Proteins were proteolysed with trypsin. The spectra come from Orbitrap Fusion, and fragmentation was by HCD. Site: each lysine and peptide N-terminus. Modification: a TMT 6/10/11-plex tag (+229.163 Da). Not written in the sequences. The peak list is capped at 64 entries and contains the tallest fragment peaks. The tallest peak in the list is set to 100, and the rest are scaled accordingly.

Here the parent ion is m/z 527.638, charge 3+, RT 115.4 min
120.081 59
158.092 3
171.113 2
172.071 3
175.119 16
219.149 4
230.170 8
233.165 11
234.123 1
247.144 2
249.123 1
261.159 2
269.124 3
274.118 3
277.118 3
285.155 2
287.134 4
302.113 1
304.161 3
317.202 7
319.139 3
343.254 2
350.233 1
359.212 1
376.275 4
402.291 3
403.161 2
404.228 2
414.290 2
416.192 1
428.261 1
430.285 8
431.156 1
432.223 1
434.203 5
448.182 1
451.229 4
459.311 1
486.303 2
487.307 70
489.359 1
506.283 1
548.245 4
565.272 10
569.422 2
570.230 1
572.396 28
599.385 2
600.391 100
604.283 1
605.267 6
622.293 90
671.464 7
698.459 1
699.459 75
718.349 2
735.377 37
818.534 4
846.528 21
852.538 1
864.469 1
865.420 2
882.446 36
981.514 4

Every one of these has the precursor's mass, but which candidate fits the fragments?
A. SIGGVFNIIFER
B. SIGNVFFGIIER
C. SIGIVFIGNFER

C, that is, SIGIVFIGNFER.

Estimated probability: 99%
Assigned peaks: 120.08 = F immonium, 158.09 = y1-NH3, 171.11 = IG internal, 172.07 = GN internal, 175.12 = y1, 219.15 = VF-CO internal, 230.17 = tag ion, 233.17 = FI-CO internal, 247.14 = VF internal, 249.12 = FE-CO internal, 261.16 = FI internal, 277.12 = FE internal, 285.16 = IGN internal, 287.13 = y2-NH3, 304.16 = y2, 317.20 = b1, 319.14 = GNF internal, 402.29 = a2, 430.29 = b2, 432.22 = FIGN internal, 434.20 = y3-NH3, 448.18 = GNFE internal, 451.23 = y3, 459.31 = a3, 487.31 = b3, 548.25 = y4-NH3, 565.27 = y4, 572.40 = a4, 600.39 = b4, 604.28 = y5-H2O, 605.27 = y5-NH3, 622.29 = y5, 671.46 = a5, 699.46 = b5, 718.35 = y6-NH3, 735.38 = y6, 818.53 = a6, 846.53 = b6, 865.42 = y7-NH3, 882.45 = y7, 981.51 = y8